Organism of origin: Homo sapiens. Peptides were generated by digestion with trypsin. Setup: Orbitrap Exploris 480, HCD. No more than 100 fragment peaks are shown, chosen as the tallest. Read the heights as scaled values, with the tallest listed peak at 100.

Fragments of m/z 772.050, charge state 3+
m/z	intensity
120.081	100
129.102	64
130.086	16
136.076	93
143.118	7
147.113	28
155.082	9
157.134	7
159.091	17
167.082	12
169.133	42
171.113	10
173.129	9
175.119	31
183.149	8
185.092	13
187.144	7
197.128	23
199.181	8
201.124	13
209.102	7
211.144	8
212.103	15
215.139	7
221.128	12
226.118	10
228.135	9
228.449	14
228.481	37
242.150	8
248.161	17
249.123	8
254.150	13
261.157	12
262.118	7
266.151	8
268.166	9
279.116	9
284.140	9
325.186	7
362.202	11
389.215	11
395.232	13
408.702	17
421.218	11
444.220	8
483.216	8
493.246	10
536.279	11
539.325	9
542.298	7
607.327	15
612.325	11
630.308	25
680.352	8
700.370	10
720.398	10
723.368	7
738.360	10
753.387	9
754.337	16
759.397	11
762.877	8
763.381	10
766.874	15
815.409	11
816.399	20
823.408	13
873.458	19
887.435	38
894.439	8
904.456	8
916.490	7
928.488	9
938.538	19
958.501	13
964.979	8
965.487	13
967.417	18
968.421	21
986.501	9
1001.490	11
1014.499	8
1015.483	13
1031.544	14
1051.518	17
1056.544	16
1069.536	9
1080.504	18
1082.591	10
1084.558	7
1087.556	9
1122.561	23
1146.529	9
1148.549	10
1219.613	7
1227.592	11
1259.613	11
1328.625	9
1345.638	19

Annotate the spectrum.
147.113 y1; 389.215 y3; 536.279 y4; 607.327 y5; 720.398 y6; 894.439 y8; 1080.504 y10; 1227.592 y11; 1328.625 y12; 816.399 b8; 408.702 b8++; 887.435 b9; 444.220 b9++; 986.501 b10; 1087.556 b11; 129.102 y1-H2O; 130.086 y1-NH3; 1069.536 b11-H2O; 228.135 int. GAV; 262.118 int. GFG; 120.081 imm(F)

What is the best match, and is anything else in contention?
RAETPGFGAVTFGECALAFNQK
Confidence in the match: confident